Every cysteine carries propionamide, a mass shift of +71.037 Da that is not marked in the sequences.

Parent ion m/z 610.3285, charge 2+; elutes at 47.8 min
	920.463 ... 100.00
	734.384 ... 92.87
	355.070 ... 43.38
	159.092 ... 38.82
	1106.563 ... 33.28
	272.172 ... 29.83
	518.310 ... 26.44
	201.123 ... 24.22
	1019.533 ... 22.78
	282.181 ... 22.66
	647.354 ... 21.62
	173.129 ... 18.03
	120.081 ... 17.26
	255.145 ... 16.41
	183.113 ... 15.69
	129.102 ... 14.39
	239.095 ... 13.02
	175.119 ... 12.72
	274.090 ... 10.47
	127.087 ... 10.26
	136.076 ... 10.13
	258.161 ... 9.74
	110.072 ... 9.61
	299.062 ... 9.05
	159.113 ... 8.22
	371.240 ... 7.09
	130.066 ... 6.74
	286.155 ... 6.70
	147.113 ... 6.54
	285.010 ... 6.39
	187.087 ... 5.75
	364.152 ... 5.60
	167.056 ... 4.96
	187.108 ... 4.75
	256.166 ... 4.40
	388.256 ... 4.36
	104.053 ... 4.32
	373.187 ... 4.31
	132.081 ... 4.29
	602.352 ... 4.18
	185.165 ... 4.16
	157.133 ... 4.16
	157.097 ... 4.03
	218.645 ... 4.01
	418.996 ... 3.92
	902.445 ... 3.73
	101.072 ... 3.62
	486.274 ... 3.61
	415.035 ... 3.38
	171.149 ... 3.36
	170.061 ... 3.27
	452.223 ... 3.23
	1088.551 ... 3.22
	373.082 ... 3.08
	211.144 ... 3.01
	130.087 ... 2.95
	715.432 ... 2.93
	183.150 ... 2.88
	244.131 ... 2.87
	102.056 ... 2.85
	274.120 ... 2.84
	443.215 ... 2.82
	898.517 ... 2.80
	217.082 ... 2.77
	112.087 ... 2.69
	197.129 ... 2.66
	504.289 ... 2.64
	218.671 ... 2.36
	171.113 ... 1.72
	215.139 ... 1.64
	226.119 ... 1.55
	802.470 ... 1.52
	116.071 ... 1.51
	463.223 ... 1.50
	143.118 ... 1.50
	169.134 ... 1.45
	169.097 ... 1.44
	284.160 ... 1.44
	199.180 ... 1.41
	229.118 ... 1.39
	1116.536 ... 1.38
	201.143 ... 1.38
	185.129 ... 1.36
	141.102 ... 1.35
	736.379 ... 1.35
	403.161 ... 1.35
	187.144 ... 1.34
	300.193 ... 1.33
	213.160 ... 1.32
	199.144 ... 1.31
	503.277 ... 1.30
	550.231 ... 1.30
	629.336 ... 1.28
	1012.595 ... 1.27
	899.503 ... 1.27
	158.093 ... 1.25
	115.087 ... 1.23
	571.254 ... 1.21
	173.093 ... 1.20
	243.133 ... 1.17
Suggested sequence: ISVWSEFVPR, probability 0.99
Modifications: none
Precursor error: +2.2 ppm
Share of listed intensity explained: 68%
Bond coverage: 9 of 9
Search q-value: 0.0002
Neutral mass: 1218.642 Da
Order not fixed by the main ion series: none
Assigned peaks: 175.119 y1 +R, 272.172 y2 +P, 371.240 y3 +V, 518.310 y4 +F, 647.354 y5 +E, 734.384 y6 +S, 920.463 y7 +W, 1019.533 y8 +V, 1106.563 y9 +S, 201.123 b2 +IS, 300.193 b3 +V, 486.274 b4 +W, 158.093 y1-NH3, 255.145 y2-NH3, 629.336 y5-H2O, 902.445 y7-H2O, 452.223 y7-NH3^2, 1088.551 y9-H2O, 183.113 b2-H2O, 282.181 b3-H2O, 173.129 a2, 159.113 SV-CO internal, 169.097 SV-H2O internal, 169.134 VP-CO internal, 187.108 SV internal, 197.129 VP internal, 217.082 SE internal, 258.161 VW-CO internal, 274.120 WS internal, 286.155 VW internal, 364.152 SEF internal, 373.187 SVW internal, 403.161 WSE internal, 550.231 WSEF internal, 102.056 immonium E, 112.087 immonium R-NH3, 120.081 immonium F, 159.092 immonium W

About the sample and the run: Proteins were subjected to digestion with trypsin. Measured on Q Exactive.